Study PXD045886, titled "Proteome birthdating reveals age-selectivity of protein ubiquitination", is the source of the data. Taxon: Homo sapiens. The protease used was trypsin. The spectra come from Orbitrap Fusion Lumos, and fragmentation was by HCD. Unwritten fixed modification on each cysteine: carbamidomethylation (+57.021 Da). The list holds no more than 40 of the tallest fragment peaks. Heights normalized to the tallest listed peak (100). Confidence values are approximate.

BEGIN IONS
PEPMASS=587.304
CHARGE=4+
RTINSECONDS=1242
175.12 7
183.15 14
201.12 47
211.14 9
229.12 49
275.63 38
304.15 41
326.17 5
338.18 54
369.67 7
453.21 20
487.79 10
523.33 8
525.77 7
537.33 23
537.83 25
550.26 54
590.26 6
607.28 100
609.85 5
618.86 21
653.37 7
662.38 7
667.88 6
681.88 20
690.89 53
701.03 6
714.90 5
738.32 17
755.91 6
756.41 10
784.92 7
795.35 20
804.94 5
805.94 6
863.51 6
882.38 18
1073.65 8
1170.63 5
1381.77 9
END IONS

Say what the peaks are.
175.12: y(1) +R
338.18: y(2) +Y
453.21: y(3) +D
550.26: y(4) +P
275.63: y(4)^2+
607.28: y(5) +G
304.15: y(5)^2+
738.32: y(6) +M
369.67: y(6)^2+
795.35: y(7) +G
882.38: y(8) +S
229.12: b(2) +VE
326.17: b(3) +P
804.94: b(14)^2+
590.26: y(5)-NH3
201.12: a(2)
183.15: internal PI-CO
211.14: internal PI

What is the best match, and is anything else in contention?
- VEPITK(+114.04)HIGLVYSGMGPDYR - very strong

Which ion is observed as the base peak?
m/z 607.28 is labelled y(5), which refers to the last 5 residues (GPDYR), charge 1+.

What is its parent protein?
Proteasome subunit alpha type-2 (PSMA2, P25787), residues 65 to 84.

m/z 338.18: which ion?
m/z 338.18 is assigned as y(2), that is, the last 2 residues (YR), charge 1+.